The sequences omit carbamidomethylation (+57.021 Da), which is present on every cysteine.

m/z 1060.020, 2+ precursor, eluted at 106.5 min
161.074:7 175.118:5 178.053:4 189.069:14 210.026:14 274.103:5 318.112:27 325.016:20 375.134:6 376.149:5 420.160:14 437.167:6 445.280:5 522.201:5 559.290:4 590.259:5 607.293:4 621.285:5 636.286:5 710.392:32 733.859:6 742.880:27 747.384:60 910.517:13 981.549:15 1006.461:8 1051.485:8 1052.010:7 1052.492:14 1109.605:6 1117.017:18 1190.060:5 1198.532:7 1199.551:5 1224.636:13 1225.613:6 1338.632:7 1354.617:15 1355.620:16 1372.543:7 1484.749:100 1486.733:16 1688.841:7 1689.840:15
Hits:
1. GMEIGFPYDQASIGHAGQLK, 0.99
Modifications: none
Share of listed intensity explained: 46%
Backbone bonds with an ion: 10 of 19
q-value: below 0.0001
Measured neutral mass: 2118.025 Da
What each peak is:
ion	m/z
y4	445.280
y7	710.392
y9	910.517
y10	981.549
y11	1109.605
y12	1224.636
y14	1484.749
y14^2+	742.880
y16	1688.841
b2	189.069
b3	318.112
a2	161.074
internal PYD	376.149

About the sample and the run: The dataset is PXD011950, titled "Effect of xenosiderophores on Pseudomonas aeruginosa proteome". Organism(s): Pseudomonas aeruginosa PAO1. Sample conditions: strain: PAO1; material: cell lysate; medium: iron-starvation medium. The protease here was trypsin. The mass spectrometer was Q Exactive.